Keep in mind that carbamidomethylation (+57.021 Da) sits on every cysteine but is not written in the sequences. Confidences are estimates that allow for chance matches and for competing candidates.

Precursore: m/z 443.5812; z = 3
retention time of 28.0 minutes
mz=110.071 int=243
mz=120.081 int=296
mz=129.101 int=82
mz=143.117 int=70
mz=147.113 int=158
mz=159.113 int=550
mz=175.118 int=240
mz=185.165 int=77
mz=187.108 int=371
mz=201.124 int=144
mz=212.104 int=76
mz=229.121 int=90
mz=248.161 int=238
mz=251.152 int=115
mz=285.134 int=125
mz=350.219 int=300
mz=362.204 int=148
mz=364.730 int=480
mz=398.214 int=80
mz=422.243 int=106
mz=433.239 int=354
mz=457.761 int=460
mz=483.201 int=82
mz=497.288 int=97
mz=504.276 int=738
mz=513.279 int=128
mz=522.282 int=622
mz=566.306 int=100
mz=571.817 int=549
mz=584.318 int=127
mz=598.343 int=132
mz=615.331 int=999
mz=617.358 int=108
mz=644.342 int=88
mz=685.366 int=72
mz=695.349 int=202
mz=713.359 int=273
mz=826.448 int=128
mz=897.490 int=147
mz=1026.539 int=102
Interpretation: VSVEADINGLRR
Estimated probability: 0.99
Close rivals: none close
PTMs: none; Formula: C55H97N19O19; Bonds covered: 7 of 11; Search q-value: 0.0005; Measured neutral mass: 1327.722 Da; Residues the ladder does not order: I7-R11
Ions assigned:
- 615.33: y(11)++
- 522.28: y(9)++
- 159.11: a(2)
- 571.82: y(10)++
- 364.73: y(6)++
- 457.76: y(8)++
- 187.11: b(2)
- 175.12: y(1)
- 897.49: y(8)-NH3
- 598.34: y(5)-NH3
- 826.45: y(7)-NH3
- 513.28: y(9)-H2O++
- 422.24: y(7)++
- 1026.54: y(9)-NH3

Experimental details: The sample originates from Bos taurus. Conditions of this sample: strain: Holstein; material: rumen epithelium. Digestion protease: trypsin. The spectra come from Q Exactive HF, and fragmentation was by HCD.